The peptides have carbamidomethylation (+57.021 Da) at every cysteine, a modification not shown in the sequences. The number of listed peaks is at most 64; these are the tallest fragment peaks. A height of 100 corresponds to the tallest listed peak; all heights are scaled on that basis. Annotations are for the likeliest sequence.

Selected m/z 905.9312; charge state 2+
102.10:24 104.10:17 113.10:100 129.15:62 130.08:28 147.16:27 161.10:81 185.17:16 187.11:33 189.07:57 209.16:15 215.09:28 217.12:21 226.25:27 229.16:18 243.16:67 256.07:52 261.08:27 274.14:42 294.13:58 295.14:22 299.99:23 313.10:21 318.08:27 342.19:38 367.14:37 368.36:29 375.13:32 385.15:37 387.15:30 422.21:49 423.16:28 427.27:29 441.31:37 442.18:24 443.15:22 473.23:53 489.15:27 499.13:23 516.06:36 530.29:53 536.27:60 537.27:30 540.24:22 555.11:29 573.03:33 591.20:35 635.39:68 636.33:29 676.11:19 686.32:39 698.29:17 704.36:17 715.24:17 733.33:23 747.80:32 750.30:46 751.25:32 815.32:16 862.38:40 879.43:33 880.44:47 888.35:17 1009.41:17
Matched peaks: 104.10 -> imm M; 129.15 -> y1-H2O; 147.16 -> y1; 161.10 -> a2; 189.07 -> b2; 294.13 -> y2; 299.99 -> b3-H2O; 318.08 -> b3; 375.13 -> b4; 422.21 -> y3; 536.27 -> y4; 591.20 -> b6; 635.39 -> y5; 636.33 -> y5 13C; 686.32 -> b7-H2O; 704.36 -> b7; 733.33 -> y6-NH3; 747.80 -> y13++; 750.30 -> y6; 879.43 -> y7
Putative peptide: GMEGSEIVEEDVNKFK
Estimated probability: 99%
Alternatives: n/a
Mods: none
Bonds covered: 12 of 15
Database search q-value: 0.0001

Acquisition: Protease: trypsin. Instrument: Orbitrap Fusion Lumos. Low-resolution MS/MS; allow 0.5 m/z on fragment masses.